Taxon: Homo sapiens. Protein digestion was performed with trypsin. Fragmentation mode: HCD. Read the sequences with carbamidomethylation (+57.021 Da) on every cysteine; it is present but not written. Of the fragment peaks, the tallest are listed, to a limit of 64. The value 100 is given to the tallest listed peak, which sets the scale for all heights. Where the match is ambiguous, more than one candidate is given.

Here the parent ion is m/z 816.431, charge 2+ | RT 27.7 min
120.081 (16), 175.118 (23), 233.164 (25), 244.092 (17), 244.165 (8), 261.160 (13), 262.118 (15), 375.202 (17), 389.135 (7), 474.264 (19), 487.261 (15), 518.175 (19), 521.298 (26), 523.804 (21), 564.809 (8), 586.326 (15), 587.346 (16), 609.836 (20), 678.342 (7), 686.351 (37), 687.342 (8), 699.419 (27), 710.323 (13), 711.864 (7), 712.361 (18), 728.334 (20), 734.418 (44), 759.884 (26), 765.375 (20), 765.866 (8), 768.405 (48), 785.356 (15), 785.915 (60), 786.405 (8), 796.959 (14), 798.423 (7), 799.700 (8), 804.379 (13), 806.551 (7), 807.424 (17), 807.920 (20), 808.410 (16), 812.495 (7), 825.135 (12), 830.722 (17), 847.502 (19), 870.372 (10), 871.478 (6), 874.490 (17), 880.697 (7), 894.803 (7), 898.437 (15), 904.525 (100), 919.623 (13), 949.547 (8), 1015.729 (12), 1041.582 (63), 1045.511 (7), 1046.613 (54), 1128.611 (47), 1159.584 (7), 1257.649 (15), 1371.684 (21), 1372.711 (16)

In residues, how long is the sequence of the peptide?
14 residues.

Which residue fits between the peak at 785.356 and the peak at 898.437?
With a residue mass of 113.084, leucine or isoleucine (L/I) matches the gap of 113.081.

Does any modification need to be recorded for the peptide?
Yes, it carries deamidation on Q13.

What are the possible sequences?
* LFNESHGIFLGLQ(+0.98)R, probability 99%

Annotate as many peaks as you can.
120.081 → immonium F
175.118 → y1+
233.164 → a2+
244.092 → internal NE
261.160 → b2+
262.118 → internal FN
375.202 → b3+
474.264 → y4+
521.298 → y9++
564.809 → y10++
587.346 → y5+
686.351 → y12++
710.323 → b6-H2O+
728.334 → b6+
734.418 → y6+
759.884 → y13++
785.356 → b7+
807.424 → parent-H2O++
807.920 → parent-NH3++
847.502 → y7+
898.437 → b8+
904.525 → y8+
1041.582 → y9+
1045.511 → b9+
1128.611 → y10+
1257.649 → y11+
1371.684 → y12+